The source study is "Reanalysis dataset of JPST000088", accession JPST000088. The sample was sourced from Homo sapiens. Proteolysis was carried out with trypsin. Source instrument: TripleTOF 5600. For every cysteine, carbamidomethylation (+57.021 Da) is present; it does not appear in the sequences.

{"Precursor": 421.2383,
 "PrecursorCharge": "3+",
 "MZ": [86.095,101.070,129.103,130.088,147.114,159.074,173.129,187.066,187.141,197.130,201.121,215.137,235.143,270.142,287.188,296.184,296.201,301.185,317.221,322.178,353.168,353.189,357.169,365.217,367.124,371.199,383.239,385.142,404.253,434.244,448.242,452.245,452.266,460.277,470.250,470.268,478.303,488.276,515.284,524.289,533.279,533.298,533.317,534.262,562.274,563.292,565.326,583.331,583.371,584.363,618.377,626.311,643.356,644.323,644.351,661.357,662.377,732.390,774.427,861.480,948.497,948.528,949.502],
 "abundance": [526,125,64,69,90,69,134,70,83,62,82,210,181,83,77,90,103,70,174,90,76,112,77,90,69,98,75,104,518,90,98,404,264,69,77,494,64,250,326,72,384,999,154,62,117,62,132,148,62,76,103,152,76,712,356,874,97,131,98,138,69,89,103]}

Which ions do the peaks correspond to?
mz,ion
147.114,y1
317.221,y3
404.253,y4
533.298,y5
661.357,y6
861.480,y8
948.497,y9
524.289,y10 2+
215.137,b2
488.276,b5
129.103,y1-H2O
130.088,y1-NH3
515.284,y5-H2O
644.323,y6-NH3
322.178,y6-H2O 2+
197.130,b2-H2O
296.201,b3-H2O
470.268,b5-H2O
460.277,a5
86.095,Imm-L/I

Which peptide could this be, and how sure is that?
* LTVSSLQESGLK, 0.99

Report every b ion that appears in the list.
b2 and b5.

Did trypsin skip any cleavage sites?
No, none.